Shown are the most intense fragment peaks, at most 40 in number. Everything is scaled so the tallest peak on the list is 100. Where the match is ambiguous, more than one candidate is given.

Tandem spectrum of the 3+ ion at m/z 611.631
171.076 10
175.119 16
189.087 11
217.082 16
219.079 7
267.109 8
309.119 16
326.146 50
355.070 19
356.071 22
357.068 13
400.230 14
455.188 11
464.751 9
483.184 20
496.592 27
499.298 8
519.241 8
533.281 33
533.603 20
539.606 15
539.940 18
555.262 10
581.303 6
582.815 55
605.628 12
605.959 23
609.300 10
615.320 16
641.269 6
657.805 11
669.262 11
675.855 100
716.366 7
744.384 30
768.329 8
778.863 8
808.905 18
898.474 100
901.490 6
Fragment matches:
- 175.119: y(1)+
- 189.087: a(2)+
- 217.082: b(2)+
- 267.109: int. EH
- 400.230: y(7)++
- 455.188: a(4)+
- 464.751: y(8)++
- 483.184: b(4)+
- 496.592: y(12)+++
- 499.298: y(4)+
- 533.281: y(9)++
- 539.606: y(13)+++
- 539.940: y(13)+++ isotope
- 582.815: y(10)++
- 605.628: p-H2O+++
- 605.959: p-NH3+++
- 641.269: a(5)+
- 669.262: b(5)+
- 675.855: y(11)++
- 744.384: y(12)++
- 768.329: b(6)+
- 808.905: y(13)++
Plausible peptides:
  SEEHWVHESGRPVQR 0.99
Neutral mass: 1831.871 Da
Cleavage: one end was not made by the enzyme

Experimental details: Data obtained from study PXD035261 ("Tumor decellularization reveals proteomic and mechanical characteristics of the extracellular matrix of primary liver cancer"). Organism(s): Homo sapiens. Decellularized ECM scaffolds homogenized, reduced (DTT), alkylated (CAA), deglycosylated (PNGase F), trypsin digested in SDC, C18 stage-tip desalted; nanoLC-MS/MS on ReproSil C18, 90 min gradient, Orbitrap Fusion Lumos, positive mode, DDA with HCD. Peptides were produced with trypsin as the protease. Acquired on Orbitrap Fusion Lumos with HCD.